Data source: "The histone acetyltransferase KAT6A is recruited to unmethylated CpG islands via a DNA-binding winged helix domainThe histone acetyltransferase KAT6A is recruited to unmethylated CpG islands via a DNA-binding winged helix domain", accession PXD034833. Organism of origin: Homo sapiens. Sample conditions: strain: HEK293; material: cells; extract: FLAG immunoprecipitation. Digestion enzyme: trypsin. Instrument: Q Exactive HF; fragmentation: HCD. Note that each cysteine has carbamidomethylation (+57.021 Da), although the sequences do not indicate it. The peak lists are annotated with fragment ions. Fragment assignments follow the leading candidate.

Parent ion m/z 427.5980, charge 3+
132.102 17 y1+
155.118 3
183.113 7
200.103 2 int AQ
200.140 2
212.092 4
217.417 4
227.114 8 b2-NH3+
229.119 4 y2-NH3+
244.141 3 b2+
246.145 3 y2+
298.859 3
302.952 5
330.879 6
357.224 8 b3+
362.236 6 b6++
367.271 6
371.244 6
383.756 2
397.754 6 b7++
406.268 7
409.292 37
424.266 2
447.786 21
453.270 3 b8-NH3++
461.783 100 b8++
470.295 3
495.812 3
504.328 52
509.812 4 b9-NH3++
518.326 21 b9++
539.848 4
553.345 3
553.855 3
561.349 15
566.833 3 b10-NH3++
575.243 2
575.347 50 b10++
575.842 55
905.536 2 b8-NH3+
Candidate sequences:
1. SRLPLRAQINL 99%
PTMs: none | Theoretical neutral mass: 1279.7725 Da | Error: -0.2 ppm | Bond coverage: 7 of 10 | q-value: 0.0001 | Source protein: Kinesin-like protein KIF11 (KIF11, P52732) | Residues: 1046-1056 | Precursor neutral mass: 1279.772 Da | Stretches of unproven order: S1-R2, P4-R6